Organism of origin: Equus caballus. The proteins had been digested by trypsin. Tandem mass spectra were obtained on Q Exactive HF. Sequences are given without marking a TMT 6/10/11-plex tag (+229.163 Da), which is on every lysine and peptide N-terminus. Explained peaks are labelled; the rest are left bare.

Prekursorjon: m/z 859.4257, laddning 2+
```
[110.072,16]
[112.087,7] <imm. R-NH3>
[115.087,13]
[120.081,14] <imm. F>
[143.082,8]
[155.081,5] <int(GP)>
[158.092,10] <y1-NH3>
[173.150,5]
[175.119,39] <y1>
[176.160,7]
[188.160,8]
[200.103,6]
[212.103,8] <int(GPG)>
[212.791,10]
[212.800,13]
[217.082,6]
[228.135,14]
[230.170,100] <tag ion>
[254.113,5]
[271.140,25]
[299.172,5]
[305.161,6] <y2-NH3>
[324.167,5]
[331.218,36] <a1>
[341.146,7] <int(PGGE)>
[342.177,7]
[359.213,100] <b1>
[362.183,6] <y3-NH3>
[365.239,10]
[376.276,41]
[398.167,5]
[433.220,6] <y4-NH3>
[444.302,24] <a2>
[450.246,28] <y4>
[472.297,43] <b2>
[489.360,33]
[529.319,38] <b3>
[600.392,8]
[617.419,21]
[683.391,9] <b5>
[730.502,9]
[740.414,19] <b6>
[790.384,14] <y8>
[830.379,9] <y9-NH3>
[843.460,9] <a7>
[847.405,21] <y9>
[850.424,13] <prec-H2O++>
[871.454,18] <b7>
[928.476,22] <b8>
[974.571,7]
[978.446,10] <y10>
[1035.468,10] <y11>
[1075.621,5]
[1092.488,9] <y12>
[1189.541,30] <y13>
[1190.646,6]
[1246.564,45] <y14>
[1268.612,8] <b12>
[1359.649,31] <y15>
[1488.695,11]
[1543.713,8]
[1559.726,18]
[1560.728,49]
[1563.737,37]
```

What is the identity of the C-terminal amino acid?
It is arginine (R).

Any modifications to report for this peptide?
None to report.

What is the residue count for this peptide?
It contains 16 residues.

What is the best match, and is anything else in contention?
ELGPGGMGPGGEAGFR - confident

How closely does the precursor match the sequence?
By calculation the m/z is 859.4301, which means an error of -5.1 ppm.

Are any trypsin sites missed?
Missed cleavages: none.